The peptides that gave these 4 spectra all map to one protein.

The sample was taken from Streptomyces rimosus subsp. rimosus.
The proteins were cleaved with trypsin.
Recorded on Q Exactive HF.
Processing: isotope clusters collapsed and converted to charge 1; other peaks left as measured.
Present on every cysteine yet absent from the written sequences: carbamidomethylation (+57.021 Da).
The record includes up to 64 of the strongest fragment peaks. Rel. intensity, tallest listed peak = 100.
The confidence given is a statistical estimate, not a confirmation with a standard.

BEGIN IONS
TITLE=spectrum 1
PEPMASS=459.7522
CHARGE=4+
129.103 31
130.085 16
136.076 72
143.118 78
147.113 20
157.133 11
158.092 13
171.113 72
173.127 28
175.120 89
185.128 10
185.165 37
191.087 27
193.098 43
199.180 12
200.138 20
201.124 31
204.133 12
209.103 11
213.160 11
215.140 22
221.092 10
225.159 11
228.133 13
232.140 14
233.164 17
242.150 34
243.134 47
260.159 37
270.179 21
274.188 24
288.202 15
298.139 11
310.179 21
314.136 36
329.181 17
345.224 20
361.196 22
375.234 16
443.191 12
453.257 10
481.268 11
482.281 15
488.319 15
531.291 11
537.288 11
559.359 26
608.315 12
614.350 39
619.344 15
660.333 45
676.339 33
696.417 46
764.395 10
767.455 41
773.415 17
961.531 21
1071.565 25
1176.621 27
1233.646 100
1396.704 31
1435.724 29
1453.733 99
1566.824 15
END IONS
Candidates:
1. VAVLGYGSQGHAHALSLR [0.99]
Marked peaks:
y12 1233.65
y14 1453.73
y1 175.12
a2 143.12
b2 171.11
immonium Y 136.08
y6 696.42
internal-GY-28 193.10
y7 767.46
internal-VL-28 185.17
internal-LS 201.12
y13 1396.70
y14-18 1435.72
internal-LS-28 173.13
y11 1176.62
y5 559.36
y10-18 1071.57
y9 961.53
b3 270.18
y3 375.23
y2 288.20
y15 1566.82
y4 488.32
y1-17 158.09
y12-18^2 608.32
internal-AL-28 157.13
internal-HA 209.10
internal-VL 213.16
y9^2 481.27
internal-GY 221.09
internal-AL 185.13

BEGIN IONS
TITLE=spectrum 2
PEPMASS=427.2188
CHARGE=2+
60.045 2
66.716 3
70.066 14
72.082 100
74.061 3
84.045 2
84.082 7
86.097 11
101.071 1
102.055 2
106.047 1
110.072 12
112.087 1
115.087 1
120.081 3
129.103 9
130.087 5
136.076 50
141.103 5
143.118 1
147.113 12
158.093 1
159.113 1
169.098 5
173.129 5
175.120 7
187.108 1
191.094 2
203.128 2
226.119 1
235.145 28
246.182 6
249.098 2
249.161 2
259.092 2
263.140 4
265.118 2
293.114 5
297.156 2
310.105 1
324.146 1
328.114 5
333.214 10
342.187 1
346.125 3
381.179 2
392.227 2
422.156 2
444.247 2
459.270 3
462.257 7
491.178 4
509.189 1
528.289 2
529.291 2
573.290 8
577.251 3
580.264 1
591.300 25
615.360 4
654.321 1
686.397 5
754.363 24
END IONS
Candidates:
1. VYEESVK [0.99]
Marked peaks:
immonium V 72.08
immonium Y 136.08
a2 235.15
y5 591.30
y6 754.36
y1 147.11
y3 333.21
y1-18 129.10
y5-18 573.29
y4 462.26
immonium K-17 84.08
y2 246.18
internal-EES-18 328.11
internal-YE 293.11
y1-17 130.09
internal-SV-18 169.10
b2 263.14
internal-EES 346.13
internal-YE-28 265.12
immonium E-18 84.05
y4-18 444.25
internal-EE 259.09
immonium S 60.05
immonium E 102.06
internal-YEE 422.16
internal-SV 187.11
internal-SV-28 159.11
internal-YEES 509.19

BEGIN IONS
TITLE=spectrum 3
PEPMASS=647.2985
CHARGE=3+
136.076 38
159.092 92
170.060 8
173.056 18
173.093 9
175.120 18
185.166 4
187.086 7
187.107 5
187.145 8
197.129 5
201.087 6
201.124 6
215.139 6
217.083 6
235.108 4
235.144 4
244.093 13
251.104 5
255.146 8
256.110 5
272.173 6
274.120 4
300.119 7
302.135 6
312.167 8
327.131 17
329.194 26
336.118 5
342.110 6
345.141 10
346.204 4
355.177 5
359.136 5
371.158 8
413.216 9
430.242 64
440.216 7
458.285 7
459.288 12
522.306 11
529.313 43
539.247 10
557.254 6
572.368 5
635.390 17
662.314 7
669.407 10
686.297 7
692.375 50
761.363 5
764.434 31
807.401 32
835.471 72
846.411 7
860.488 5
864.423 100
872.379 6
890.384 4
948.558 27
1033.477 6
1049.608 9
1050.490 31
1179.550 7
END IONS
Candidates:
1. WSVSETAEWGDYVTGPR [0.99]
Marked peaks:
y8 864.42
immonium W 159.09
y4 430.24
y6 692.38
y5 529.31
immonium Y 136.08
y7 807.40
y3 329.19
y1 175.12
internal-GD 173.06
internal-TA 173.09
y4-17 413.22
y3-17 312.17
y2-17 255.15
y8-18 846.41
y10 1179.55
internal-ETA 302.14
y2 272.17
internal-SE 217.08
internal-VT 201.12
internal-AE 201.09
b8-18 872.38
y9-17 1033.48
internal-WGD 359.14
b2-18 256.11
b3-18 355.18
internal-GDY 336.12
internal-SV 187.11
b2 274.12
b8 890.38

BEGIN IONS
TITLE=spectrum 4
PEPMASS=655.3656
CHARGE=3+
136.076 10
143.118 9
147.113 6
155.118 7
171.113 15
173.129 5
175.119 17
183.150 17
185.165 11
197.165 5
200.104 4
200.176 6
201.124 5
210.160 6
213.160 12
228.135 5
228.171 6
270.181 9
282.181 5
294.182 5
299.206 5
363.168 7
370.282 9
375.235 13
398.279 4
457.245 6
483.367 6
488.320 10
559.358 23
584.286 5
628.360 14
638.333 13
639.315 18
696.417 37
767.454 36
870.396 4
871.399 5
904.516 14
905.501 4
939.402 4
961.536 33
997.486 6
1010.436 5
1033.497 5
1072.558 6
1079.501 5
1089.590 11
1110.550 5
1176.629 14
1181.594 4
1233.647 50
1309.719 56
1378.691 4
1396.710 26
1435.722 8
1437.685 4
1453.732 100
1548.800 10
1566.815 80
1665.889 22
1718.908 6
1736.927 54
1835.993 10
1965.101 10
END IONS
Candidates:
1. KVAVLGYGSQGHAHALSLR [0.99]
Marked peaks:
y14 1453.73
y15 1566.82
y17 1736.93
y12 1233.65
y6 696.42
y7 767.45
y9 961.54
y13 1396.71
y5 559.36
y16 1665.89
y1 175.12
internal-VA 171.11
y8 904.52
y11 1176.63
y3 375.24
internal-VL 213.16
y10 1089.59
internal-VL-28 185.17
immonium Y 136.08
y15-18 1548.80
y18 1835.99
y4 488.32
a4 370.28
internal-VA-28 143.12
internal-VAV 270.18
y14-18 1435.72
y10-17 1072.56
a2 200.18
b2 228.17
b2-18 210.16
y17-18 1718.91
internal-LS-28 173.13
b3 299.21
internal-LS 201.12
b3-17 282.18
y13-18 1378.69
b4 398.28

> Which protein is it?
Ketol-acid reductoisomerase (NADP(+)) (ilvC, A0ABY3YYL1).

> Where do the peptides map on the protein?
KVAVLGYGSQGHAHALSLR (19-37), VAVLGYGSQGHAHALSLR (20-37), VYEESVK (89-95), WSVSETAEWGDYVTGPR (249-265).

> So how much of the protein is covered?
43 of 332 residues, which is 13%.